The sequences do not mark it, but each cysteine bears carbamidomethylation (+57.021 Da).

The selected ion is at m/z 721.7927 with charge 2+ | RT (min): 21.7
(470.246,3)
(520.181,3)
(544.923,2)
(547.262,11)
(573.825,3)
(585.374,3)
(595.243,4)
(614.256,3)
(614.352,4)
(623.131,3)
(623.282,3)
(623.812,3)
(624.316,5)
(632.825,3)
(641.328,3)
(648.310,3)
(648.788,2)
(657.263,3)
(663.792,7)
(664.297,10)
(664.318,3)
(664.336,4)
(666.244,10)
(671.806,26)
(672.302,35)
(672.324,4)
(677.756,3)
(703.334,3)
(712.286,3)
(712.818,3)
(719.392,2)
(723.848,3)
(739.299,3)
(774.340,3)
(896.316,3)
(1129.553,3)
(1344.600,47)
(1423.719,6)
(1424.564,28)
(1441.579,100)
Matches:
1. EFRNPS[Phospho]IY[Phospho]EK (confidence 0.60)
2. something else (confidence 0.40)
Measured neutral mass: 1441.571 Da
Peak annotations:
547.262: b4
614.256: y4-H2O
657.263: y9²⁺
896.316: y6

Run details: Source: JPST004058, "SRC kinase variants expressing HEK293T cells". The sample comes from Homo sapiens. The peptides come from proteins digested with trypsin.